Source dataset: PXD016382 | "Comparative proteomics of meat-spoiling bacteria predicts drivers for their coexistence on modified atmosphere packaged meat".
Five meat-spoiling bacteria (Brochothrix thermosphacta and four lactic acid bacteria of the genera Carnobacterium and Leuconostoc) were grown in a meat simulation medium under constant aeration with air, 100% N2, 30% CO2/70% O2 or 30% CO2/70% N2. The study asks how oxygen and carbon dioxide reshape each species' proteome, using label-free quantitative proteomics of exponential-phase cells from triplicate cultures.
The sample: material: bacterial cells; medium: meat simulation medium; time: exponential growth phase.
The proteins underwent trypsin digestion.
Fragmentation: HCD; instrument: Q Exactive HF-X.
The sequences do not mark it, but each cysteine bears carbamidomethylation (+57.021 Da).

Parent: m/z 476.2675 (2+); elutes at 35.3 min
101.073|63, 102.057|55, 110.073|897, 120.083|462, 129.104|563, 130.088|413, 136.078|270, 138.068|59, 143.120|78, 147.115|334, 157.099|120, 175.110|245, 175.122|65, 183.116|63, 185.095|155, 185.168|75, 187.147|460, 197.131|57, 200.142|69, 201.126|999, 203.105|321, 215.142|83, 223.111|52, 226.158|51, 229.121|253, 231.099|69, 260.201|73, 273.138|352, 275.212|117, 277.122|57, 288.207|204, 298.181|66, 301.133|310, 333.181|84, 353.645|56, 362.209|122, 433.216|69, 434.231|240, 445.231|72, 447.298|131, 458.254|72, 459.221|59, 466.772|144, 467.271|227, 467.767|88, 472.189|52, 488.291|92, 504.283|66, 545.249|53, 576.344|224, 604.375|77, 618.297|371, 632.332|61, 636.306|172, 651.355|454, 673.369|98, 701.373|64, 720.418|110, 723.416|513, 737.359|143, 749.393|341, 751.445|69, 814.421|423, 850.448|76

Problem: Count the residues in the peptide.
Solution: 8 amino acid residues.

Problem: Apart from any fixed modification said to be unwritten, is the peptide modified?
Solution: No, there is none to report.

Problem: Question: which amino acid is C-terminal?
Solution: The residue is lysine (K).

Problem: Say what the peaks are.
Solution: {"y1+": 147.12, "y2+": 275.21, "y4+": 447.30, "y5+": 576.34, "y6+": 723.42, "y6++": 362.21, "b2+": 229.12, "y1-H2O+": 129.10, "y1-NH3+": 130.09, "a2+": 201.13, "imm E": 102.06, "imm F": 120.08}

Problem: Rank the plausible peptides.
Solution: DLFETAKK
Est. probability: 98%